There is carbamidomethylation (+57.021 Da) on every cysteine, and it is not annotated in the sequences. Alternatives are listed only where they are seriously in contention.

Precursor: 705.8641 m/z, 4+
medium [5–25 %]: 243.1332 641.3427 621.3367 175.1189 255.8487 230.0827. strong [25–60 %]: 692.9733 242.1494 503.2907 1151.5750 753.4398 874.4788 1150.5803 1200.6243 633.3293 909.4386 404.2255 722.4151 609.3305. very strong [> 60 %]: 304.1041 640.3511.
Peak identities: 175.1189 (y1 +R); 404.2255 (y3 +TQ); 503.2907 (y4 +V); 640.3511 (y5 +H); 753.4398 (y6 +L); 1200.6243 (y10); 242.1494 (b2 +IQ); 874.4788 (b8); 1150.5803 (b10 +FE); 641.3427 (y11-H2O^2+); 243.1332 (internal EL); 1151.5750 (b10 M+1)
Putative peptide: IQPHIGEVFELEEVNDAFLHVTQR (high)
Mods: none; Explained intensity: 56%; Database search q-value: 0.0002; Observed mass: 2819.427 Da; Residues whose order the peaks leave open: I1-Q2, P3-V8, F9-E10, L11-V14, N15-F18, T22-Q23

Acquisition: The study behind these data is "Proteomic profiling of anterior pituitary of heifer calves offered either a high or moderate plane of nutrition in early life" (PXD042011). Source organism: Bos taurus. Recorded for this sample: material: anterior pituitary; time: 21 weeks of age. Peptides were generated by digestion with trypsin. Instrument: Q Exactive HF (fragmentation by HCD).